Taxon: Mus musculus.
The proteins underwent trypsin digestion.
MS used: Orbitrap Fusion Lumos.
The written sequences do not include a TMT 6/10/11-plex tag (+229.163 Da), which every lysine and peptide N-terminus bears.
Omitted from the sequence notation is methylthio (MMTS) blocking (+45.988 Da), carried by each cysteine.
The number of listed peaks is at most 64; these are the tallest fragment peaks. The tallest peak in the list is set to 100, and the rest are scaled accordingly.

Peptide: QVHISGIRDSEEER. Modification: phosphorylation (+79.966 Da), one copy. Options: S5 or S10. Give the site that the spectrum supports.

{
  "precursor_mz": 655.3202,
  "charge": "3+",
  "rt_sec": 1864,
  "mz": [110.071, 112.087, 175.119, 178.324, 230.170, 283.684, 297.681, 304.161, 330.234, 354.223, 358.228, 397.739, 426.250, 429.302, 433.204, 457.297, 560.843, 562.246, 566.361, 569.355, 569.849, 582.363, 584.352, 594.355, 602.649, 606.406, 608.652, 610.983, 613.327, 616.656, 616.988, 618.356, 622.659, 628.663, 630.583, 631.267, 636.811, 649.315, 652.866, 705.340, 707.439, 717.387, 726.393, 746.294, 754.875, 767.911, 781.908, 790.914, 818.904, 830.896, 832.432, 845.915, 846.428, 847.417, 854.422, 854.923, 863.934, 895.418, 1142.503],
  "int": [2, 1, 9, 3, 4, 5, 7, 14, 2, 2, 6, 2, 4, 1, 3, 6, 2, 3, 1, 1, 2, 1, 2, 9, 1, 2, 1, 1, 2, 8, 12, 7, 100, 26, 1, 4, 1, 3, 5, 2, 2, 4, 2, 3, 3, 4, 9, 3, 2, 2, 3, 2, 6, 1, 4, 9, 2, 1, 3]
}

Answer: S10 (QVHISGIRDS(ph)EEER). b(6)++ at 426.250, b(8)++ at 560.843 and b(9)++ at 618.356 can be matched with the modification on S10, but not with it on S5.

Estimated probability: 0.99
Annotation: 110.071 (H immonium); 112.087 (R-NH3 immonium); 175.119 (y(1)); 230.170 (whole tag); 297.681 (b(3)++); 304.161 (y(2)); 330.234 (a(1)); 354.223 (b(4)++); 358.228 (b(1)); 397.739 (b(5)++); 426.250 (b(6)++); 429.302 (a(2)); 433.204 (y(3)); 457.297 (b(2)); 560.843 (b(8)++); 562.246 (y(4)); 566.361 (a(3)); 594.355 (b(3)); 618.356 (b(9)++); 622.659 (precursor-H3PO4+++); 631.267 (y(5)-H3PO4); 636.811 (y(11)-H3PO4++); 649.315 (precursor-H2O+++); 652.866 (b(10)-H3PO4++); 705.340 (y(12)-H3PO4++); 707.439 (b(4)); 717.387 (b(11)-H3PO4++); 746.294 (y(6)-H3PO4); 754.875 (y(13)-H3PO4++); 781.908 (b(12)-H3PO4++); 830.896 (b(12)++); 846.428 (b(13)-H3PO4++); 895.418 (b(13)++)